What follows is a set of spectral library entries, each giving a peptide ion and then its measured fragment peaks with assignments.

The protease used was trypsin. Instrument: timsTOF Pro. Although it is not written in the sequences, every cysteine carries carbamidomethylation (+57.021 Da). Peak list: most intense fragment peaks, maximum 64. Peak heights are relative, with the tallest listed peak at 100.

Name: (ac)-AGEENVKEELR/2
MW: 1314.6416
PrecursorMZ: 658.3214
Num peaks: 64
282.147 9
288.199 43 y2
298.097 11
300.114 9 b3
302.121 8
337.108 8
405.240 11
410.698 8
418.241 11
429.157 29 b4
430.151 17 int(GEEN)
444.239 8 y7^2+
465.735 8
508.769 47 y8^2+
515.207 14
515.749 8
529.251 10 y4-NH3
546.279 70 y4
556.278 9
563.729 10
564.783 8
565.279 15
573.287 8 y9^2+
580.233 10
585.289 10
592.788 8 y10-H2O^2+
597.301 9
600.289 19
601.343 9
602.292 20
603.301 23
618.448 12
637.321 20
640.806 9
643.264 12
649.314 34 p-H2O^2+
649.871 9
651.258 16
660.072 8
660.970 8
664.214 9
674.376 100 y5
684.362 19
716.375 8
726.415 8
744.422 22
757.414 8
773.441 42 y6
802.365 8
854.399 8
857.487 13
870.450 19 y7-NH3
871.484 8
881.415 8
887.484 66 y7
899.404 12 b8
932.425 12
990.152 9
999.498 9 y8-NH3
1000.520 8
1001.509 11
1016.527 54 y8
1028.434 17 b9
1187.553 9
ID confidence: almost certain, 99%

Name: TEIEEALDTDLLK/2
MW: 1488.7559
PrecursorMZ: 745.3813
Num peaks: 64
231.094 19 b2
330.124 21 int(EEA)
354.164 10 int(EIE-H2O)
357.176 11
360.149 9
366.140 7
371.188 8
372.173 12 int(EIE)
373.280 13 y3
388.126 7
400.166 9
421.226 8
434.217 8
471.381 11
473.216 48 b4
474.246 9
476.263 9
489.184 8
493.222 8
511.732 9
512.779 8
513.188 17
517.323 10
529.211 8
536.243 8
552.203 8
558.269 15
562.787 14
563.756 14
575.269 13
585.249 16
589.346 15 y5
589.359 9
590.351 32
598.276 8
627.366 8
628.277 9
630.334 22 y11^2+
634.851 7
638.264 8
641.272 12
655.282 11 b6-H2O
667.346 9
670.825 8
673.299 20 b6
704.376 64 y6
709.857 8
718.231 15
731.379 12
736.461 9
747.388 7
787.375 12
817.460 31 y7
818.456 42
862.401 9
864.419 10
887.387 11
888.496 100 y8
1017.537 67 y9
1082.532 11
1129.581 11
1146.571 46 y10
1147.576 67
1259.662 26 y11
ID confidence: almost certain, 99%

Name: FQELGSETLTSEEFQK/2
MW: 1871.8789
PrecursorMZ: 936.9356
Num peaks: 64
241.081 15
250.140 19
258.148 17 y2-NH3
275.165 13 y2
276.132 14 b2
393.180 19
405.173 100 b3
405.189 17
422.238 29 y3
490.254 18
492.188 13
501.225 16 b4-NH3
515.217 16
518.197 20
518.248 26 b4
565.291 18
575.277 47 b5
575.294 14
596.308 15
603.230 15
634.325 15
645.308 28
661.270 16
663.308 34
664.321 13
713.291 13
763.360 12
767.351 74 y6
770.365 32
773.321 27
774.338 18 b7-NH3
777.359 24
780.556 19
790.382 24 y14-H2O^2+
799.372 19 y14^2+
800.870 24
813.351 17
816.301 23
849.427 25
868.392 80 y7
878.368 13
889.446 17
919.927 14
921.393 21
928.408 26 p-NH3^2+
928.950 21
929.429 27
929.449 26
938.663 14
946.695 15
981.478 15 y8
982.478 17 y8 13C
988.462 16 b9-NH3
1005.481 17 b9
1042.389 20
1072.484 16
1082.522 20
1082.550 21 y9
1088.513 14 b10-H2O
1089.492 14 b10-NH3
1106.507 21 b10
1239.468 13
1298.625 13 y11
1355.626 20 y12
ID confidence: almost certain, 99%